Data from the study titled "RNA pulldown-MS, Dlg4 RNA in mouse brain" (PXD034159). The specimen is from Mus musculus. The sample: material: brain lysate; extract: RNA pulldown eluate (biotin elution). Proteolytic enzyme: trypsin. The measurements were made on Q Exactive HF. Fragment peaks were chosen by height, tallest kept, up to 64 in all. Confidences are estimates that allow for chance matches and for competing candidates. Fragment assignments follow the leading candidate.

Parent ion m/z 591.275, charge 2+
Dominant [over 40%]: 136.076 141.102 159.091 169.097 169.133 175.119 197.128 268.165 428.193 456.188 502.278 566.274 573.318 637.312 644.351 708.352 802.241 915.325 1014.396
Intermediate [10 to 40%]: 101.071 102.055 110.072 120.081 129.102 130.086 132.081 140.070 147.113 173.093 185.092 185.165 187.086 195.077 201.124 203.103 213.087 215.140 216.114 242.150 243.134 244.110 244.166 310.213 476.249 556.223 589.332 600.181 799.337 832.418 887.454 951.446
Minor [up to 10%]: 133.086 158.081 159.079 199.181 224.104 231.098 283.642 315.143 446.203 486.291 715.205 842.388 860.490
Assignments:
ion	m/z
y1+	175.119
y4+	566.274
y5+	637.312
y6+	708.352
y8+	951.446
b2+	231.098
y4-CH4SO+	502.278
y5-CH4SO+	573.318
y6-CH4SO+	644.351
y8-CH4SO+	887.454
b2-H2O+	213.087
b4-H2O+	456.188
b8-H2O+	842.388
a1+	102.055
a2+	203.103
GWA internal	315.143
immonium F	120.081
immonium W	159.091
Peptide candidates:
1. ETGWAAPFM[Oxidation]R 99%
Formula: C53H76N14O15S
Calculated mass: 1180.5335 Da
Matched intensity: 40%
Bonds covered: 5 of 9
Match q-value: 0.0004
Species: Mus musculus
Measured neutral mass: 1180.535 Da